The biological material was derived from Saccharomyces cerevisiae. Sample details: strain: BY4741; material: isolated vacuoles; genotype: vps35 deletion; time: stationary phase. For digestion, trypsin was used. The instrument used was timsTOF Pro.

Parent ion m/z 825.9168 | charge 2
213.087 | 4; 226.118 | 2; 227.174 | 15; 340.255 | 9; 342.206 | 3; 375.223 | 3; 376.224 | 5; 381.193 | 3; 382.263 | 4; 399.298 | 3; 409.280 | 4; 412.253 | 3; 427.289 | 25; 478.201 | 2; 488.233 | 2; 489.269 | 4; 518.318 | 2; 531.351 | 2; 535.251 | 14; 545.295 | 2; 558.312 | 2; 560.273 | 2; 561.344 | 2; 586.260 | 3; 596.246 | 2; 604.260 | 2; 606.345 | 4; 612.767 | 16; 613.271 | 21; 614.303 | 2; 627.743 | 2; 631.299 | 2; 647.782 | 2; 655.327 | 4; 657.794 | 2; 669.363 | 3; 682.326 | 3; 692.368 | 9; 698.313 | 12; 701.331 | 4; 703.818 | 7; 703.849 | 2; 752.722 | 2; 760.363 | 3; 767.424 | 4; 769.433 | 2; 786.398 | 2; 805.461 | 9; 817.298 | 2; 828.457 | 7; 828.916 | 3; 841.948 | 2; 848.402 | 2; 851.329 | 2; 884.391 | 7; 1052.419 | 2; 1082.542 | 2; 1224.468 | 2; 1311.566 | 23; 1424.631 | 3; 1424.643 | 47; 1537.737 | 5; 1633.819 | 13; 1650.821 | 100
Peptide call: LLLSPDQWYC[Carbamidomethyl]IDK
Assignment confidence: very likely, 90%
Monoisotopic mass: 1649.8123 Da
Error: +4.1 ppm
Matched intensity: 48%
Backbone bonds with an ion: 8 of 12
Protein's organism: Saccharomyces cerevisiae
Residues whose order the peaks leave open: P5-Q7, I11-K13
Peak labels: 1424.643: y11, 427.289: b4, 1311.566: y10, 613.271: y9++ isotope, 612.767: y9++, 227.174: b2, 535.251: y4, 698.313: y5, 340.255: b3, 884.391: y6, 703.818: y11-H2O++, 1537.737: y12, 409.280: b4-H2O, 767.424: b7, 213.087: internal-PD, 375.223: y3, 760.363: y12-H2O++, 604.260: y9-NH3++